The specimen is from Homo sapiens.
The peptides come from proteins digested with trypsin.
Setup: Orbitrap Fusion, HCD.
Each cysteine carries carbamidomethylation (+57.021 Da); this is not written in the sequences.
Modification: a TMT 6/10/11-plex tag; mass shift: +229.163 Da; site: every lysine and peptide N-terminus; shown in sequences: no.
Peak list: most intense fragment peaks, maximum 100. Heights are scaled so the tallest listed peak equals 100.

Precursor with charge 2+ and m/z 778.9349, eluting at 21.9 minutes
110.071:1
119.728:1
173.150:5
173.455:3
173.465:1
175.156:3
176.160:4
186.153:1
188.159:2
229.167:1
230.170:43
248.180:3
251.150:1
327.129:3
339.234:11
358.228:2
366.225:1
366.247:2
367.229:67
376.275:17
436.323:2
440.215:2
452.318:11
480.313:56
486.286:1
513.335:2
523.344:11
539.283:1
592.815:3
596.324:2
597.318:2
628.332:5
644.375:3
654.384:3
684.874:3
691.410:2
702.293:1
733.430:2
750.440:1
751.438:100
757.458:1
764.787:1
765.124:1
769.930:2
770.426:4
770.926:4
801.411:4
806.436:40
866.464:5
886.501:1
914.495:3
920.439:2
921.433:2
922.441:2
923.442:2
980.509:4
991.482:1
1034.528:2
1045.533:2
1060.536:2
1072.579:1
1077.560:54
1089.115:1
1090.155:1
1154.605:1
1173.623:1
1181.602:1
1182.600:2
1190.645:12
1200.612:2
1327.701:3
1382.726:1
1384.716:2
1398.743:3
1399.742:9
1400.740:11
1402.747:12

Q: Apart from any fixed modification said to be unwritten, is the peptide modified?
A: Modifications to report: none.

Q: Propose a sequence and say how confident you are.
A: HLPNDPMFK (confidence 99%)

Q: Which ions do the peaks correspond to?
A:
751.438 y4
367.229 b1
480.313 b2
1077.560 y7
230.170 whole tag
806.436 b5
376.275 y1
1190.645 y8
339.234 a1
523.344 y2
452.318 a2
866.464 y5
770.926 precursor-NH3^2+ 13C
770.426 precursor-NH3^2+
980.509 y6
327.129 int. PND
654.384 y3
691.410 b4
1060.536 y7-NH3
1034.528 b7
1182.600 b8 13C
769.930 precursor-H2O^2+
440.215 int. LPND
733.430 y4-H2O
702.293 int. PNDPMF
110.071 imm(H)
1181.602 b8
1173.623 y8-NH3
539.283 y7^2+